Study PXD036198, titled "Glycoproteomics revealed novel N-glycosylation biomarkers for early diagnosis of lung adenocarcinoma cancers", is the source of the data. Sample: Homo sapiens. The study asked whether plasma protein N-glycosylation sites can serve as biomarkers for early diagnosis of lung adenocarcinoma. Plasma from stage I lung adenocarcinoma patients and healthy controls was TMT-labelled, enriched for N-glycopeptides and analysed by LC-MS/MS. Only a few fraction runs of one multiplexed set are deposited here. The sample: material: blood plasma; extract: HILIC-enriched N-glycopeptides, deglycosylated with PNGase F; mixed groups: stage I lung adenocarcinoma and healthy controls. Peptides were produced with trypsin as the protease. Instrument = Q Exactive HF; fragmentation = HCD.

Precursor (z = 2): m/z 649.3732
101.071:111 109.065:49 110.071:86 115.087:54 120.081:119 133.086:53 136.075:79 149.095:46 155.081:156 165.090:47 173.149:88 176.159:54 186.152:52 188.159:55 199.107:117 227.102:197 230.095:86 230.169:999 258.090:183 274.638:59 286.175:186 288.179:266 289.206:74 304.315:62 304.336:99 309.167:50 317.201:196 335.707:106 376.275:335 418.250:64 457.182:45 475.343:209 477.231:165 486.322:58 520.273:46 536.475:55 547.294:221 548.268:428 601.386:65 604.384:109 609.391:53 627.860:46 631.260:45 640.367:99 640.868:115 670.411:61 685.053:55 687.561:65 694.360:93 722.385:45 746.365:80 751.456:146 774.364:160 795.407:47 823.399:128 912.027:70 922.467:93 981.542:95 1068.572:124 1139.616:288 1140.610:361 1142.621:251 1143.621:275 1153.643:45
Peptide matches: {"(+229.16)-STEFEVK(+229.16)": "99%"}
Mods: a TMT 6/10/11-plex tag on the N-terminus and a TMT 6/10/11-plex tag on K7; Theoretical neutral mass: 1296.7331 Da; Mass error: -1.0 ppm; Protein: Complement C3 (C3, P01024); Protein positions: 219-225; Peptide ends: one end was not made by the enzyme
What each peak is: 120.081 F immonium | 230.169 tag ion | 289.206 a1 | 317.201 b1 | 376.275 y1 | 418.250 b2 | 475.343 y2 | 547.294 b3 | 604.384 y3 | 640.367 parent-H2O++ | 640.868 parent-H2O++ iso1 | 694.360 b4 | 751.456 y4 | 795.407 a5 | 823.399 b5 | 922.467 b6 | 981.542 y6